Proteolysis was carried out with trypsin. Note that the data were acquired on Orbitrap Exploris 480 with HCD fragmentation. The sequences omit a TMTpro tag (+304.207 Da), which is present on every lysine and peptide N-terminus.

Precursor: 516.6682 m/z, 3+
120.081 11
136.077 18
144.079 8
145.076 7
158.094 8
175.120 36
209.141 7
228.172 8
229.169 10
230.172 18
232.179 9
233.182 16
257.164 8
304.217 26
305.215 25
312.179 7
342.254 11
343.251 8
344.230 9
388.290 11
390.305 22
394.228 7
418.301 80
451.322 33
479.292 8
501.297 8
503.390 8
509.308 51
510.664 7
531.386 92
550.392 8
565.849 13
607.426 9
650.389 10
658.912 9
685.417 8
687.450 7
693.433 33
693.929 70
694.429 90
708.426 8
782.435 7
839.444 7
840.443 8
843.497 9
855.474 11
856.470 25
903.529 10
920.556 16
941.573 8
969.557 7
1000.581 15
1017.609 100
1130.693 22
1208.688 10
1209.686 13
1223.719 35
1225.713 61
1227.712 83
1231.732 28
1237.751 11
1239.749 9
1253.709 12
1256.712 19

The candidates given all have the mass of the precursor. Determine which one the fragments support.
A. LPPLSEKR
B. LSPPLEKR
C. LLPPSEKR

LLPPSEKR, option C. Count the b and y ions that match: 8 for A, 8 for B and 11 for C.

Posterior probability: 95%
Assignments: 175.120 = y1, 607.426 = y2, 304.217 = y2 2+, 920.556 = y5, 1017.609 = y6, 509.308 = y6 2+, 1130.693 = y7, 565.849 = y7 2+, 418.301 = b1, 531.386 = b2, 941.573 = b6, 158.094 = y1-NH3, 903.529 = y5-NH3, 1000.581 = y6-NH3, 390.305 = a1, 503.390 = a2, 510.664 = precursor-H2O 3+, 843.497 = int PPSEK, 305.215 = tag ion